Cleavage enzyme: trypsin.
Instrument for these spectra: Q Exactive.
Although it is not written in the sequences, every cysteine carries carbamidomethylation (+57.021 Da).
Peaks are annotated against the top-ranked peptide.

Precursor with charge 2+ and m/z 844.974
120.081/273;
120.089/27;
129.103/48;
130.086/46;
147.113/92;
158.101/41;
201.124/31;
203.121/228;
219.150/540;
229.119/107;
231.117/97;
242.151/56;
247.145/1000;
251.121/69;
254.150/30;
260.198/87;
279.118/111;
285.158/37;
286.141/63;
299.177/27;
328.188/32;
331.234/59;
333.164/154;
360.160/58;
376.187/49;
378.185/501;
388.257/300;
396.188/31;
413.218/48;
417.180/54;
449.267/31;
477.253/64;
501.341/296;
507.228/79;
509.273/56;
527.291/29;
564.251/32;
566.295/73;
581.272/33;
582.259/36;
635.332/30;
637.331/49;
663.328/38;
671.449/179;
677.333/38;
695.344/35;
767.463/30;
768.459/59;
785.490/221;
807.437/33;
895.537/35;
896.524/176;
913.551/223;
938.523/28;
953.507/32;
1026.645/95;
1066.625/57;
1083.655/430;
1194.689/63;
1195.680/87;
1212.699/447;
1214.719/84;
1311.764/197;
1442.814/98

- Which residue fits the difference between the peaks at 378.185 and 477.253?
  The separation is 99.068, consistent with valine (V) at residue mass 99.068.

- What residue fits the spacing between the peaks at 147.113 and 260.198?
  Spacing 113.085 -> leucine or isoleucine (L/I), residue mass 113.084.

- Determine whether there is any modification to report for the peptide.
  No, there is none to report.

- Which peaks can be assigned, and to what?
  m/z 147.113: y1
m/z 260.198: y2
m/z 331.234: y3
m/z 388.257: y4
m/z 501.341: y5
m/z 671.449: y7
m/z 785.490: y8
m/z 913.551: y9
m/z 1026.645: y10
m/z 1083.655: y11
m/z 1212.699: y12
m/z 1311.764: y13
m/z 1442.814: y14
m/z 247.145: b2
m/z 378.185: b3
m/z 477.253: b4
m/z 129.103: y1-H2O
m/z 130.086: y1-NH3
m/z 768.459: y8-NH3
m/z 896.524: y9-NH3
m/z 1066.625: y11-NH3
m/z 1194.689: y12-H2O
m/z 1195.680: y12-NH3
m/z 219.150: a2
m/z 201.124: int. VE-CO
m/z 203.121: int. MV-CO
m/z 229.119: int. VE
m/z 231.117: int. MV
m/z 242.151: int. IQ
m/z 251.121: int. FM-CO
m/z 279.118: int. FM
m/z 285.158: int. NGI
m/z 286.141: int. VEG
m/z 360.160: int. MVE
m/z 413.218: int. GIQN
m/z 417.180: int. MVEG
m/z 507.228: int. FMVE
m/z 120.081: immonium F

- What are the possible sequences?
  #1 VFMVEGIQNGILGALK (0.99)

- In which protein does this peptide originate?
  Uncharacterized protein (MDCFG202_LOCUS185346, A0A2H3GGL7, Gibberella zeae), residues 270 to 285; number of other genes with the same peptide: 1.

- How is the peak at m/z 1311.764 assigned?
  Peak m/z 1311.764 -> y13: the last 13 residues (VEGIQNGILGALK), charge 1+.

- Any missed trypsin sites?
  No missed sites.

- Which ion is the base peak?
  Peak m/z 247.145 -> b2: the first 2 residues (VF), charge 1+.